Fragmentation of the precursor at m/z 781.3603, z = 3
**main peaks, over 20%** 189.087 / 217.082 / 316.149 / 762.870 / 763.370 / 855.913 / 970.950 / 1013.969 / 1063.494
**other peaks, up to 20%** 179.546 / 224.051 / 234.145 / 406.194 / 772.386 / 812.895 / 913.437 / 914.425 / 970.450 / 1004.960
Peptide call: SEVSNDSVTSNSSNASNKKGDSK (90%)
PTMs: none
Monoisotopic mass: 2341.0630 Da
Mass error: -1.7 ppm
Bond coverage: 8 of 22
Observed mass: 2341.059 Da
Peak assignments: 234.145 (y2), 406.194 (y4), 762.870 (y15^2), 855.913 (y17^2), 913.437 (y18^2), 970.450 (y19^2), 1013.969 (y20^2), 1063.494 (y21^2), 217.082 (b2), 316.149 (b3), 1004.960 (y20-18^2), 189.087 (a2), 763.370 (y15^2 isotope)

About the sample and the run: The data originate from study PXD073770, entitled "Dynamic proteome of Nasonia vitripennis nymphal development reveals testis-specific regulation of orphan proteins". The sample is from Nasonia vitripennis. Digestion was done with trypsin. For these measurements the instrument was Q Exactive HF.